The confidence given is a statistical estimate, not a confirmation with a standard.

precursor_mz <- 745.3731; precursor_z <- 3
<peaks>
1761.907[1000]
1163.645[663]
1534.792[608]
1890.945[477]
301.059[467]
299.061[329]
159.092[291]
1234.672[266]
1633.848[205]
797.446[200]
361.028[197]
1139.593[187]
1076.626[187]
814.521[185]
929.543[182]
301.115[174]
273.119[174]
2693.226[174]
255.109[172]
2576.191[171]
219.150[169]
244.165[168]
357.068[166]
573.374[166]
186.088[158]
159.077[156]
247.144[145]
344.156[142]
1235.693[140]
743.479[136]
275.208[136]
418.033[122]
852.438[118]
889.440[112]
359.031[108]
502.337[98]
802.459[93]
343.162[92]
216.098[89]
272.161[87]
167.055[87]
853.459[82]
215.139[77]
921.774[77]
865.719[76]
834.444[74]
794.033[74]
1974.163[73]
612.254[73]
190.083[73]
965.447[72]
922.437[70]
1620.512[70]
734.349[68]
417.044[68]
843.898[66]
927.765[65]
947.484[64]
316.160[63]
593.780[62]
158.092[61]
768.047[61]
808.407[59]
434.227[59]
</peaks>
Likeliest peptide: GTNAEGAVD(cam)QASFDAGIANIKK, moderate
Precursor neutral mass: 2233.097 Da
Peak labels:
- 158.092: NA-28 internal
- 159.077: b2
- 186.088: NA internal
- 216.098: TN internal
- 255.109: b3-18
- 273.119: b3
- 275.208: y2
- 301.115: D(cam)Q internal
- 316.160: a4
- 343.162: AVD(cam) internal
- 344.156: b4
- 502.337: y4
- 573.374: y5
- 743.479: y7
- 814.521: y8
- 929.543: y9
- 1076.626: y10
- 1163.645: y11
- 1234.672: y12
- 1534.792: y14
- 1633.848: y15
- 1761.907: y17
- 1890.945: y18

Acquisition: The specimen is from Flavobacterium johnsoniae. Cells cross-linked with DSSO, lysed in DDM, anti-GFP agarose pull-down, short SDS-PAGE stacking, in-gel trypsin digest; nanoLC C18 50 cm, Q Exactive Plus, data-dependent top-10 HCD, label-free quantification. Sample details: strain: CJ1827 (streptomycin-resistant derivative of ATCC 17061); material: cell lysate; medium: Casitone Yeast Extract (CYE); extract: anti-GFP co-immunoprecipitation after DSSO cross-linking. The protein sample was treated with trypsin for digestion. These spectra were measured on Q Exactive Plus. Note that fragments of known charge are reported as if singly charged.